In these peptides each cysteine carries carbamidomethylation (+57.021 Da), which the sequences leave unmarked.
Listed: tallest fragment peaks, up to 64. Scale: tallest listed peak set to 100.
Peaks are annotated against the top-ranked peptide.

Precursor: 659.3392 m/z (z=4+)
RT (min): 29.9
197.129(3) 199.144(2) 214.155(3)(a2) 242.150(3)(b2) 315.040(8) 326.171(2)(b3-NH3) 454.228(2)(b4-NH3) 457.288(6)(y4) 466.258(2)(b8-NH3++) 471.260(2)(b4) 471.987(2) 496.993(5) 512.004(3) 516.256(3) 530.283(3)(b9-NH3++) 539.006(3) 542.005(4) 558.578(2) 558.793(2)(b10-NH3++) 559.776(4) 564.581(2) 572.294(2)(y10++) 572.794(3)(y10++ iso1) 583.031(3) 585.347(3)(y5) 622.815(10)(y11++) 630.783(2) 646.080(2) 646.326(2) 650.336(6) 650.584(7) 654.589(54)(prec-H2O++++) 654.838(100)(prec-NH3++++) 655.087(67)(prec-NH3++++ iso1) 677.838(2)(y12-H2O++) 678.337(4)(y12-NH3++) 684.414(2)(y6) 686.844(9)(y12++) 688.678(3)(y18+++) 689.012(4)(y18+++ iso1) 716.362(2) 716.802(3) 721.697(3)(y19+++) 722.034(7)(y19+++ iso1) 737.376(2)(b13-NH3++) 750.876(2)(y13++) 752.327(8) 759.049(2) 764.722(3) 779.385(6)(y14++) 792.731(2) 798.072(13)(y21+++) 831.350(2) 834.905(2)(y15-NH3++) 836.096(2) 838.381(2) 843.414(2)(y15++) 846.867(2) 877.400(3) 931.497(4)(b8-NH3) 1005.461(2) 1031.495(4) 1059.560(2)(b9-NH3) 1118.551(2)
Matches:
  QLTQVHLQQGQQTSDQEVQPGKR with an M+1 precursor, probability 0.90
Mods: none | Formula: C109H181N37O39 | Monoisotopic mass: 2632.3317 Da | Share of listed intensity explained: 76% | Protein's organism: Homo sapiens | Observed mass: 2633.328 Da (M+1 peak) | Order taken from the database: Q1-L2, T3-Q4, H6-Q8, S14-E17, P20-R23

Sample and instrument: The sample is from Homo sapiens. Tandem mass spectra were obtained by HCD.